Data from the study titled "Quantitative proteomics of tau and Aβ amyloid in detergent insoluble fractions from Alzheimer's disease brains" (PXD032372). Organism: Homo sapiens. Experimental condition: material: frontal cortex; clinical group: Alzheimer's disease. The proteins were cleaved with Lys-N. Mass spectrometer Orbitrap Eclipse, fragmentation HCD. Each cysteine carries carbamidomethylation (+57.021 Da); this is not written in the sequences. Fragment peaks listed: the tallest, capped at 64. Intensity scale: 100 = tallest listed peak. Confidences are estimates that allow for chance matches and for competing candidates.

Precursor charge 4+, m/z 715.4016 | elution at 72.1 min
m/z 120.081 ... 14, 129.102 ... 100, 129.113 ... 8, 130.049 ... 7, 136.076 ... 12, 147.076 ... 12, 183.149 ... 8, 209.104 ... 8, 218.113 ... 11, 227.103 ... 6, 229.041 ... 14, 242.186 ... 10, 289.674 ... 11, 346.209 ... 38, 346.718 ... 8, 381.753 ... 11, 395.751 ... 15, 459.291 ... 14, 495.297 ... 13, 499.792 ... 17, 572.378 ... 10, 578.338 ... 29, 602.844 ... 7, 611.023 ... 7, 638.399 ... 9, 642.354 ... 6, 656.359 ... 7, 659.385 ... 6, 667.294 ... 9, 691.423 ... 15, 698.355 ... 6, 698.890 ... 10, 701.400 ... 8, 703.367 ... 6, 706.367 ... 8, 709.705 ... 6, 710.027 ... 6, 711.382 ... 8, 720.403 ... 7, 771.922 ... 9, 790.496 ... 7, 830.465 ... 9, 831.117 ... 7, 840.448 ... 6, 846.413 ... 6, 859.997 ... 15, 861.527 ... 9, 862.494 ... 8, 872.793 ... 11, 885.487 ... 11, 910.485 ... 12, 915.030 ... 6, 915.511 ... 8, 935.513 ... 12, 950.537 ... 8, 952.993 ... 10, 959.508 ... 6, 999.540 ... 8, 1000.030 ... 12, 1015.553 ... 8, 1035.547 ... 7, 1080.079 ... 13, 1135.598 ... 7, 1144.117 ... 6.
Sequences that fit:
- KLQAHLVAQTNLLRNQAEEELIKAQ, probability 0.99
Modifications: none; Theoretical neutral mass: 2857.5774 Da; Bond coverage: 16 of 24; Source protein: Myc box-dependent-interacting protein 1 (BIN1, O00499); Residues whose order the peaks leave open: K1-L2, Q3-H5, T10-N11, L13-Q16
Fragment matches: {"129.113": "Imm-R", "130.049": "y1-NH3", "147.076": "y1", "218.113": "y2", "242.186": "b2", "289.674": "b5 2+", "346.209": "y3", "395.751": "b7 2+", "459.291": "y4", "495.297": "b9 2+", "572.378": "y5", "578.338": "b5", "602.844": "b11 2+", "659.385": "b12 2+", "691.423": "b6", "706.367": "y12-NH3 2+", "790.496": "b7", "830.465": "y7", "861.527": "b8", "915.030": "b16 2+", "935.513": "y16 2+", "950.537": "b17 2+", "959.508": "y8", "999.540": "y17 2+", "1135.598": "b20-NH3 2+", "1144.117": "b20 2+"}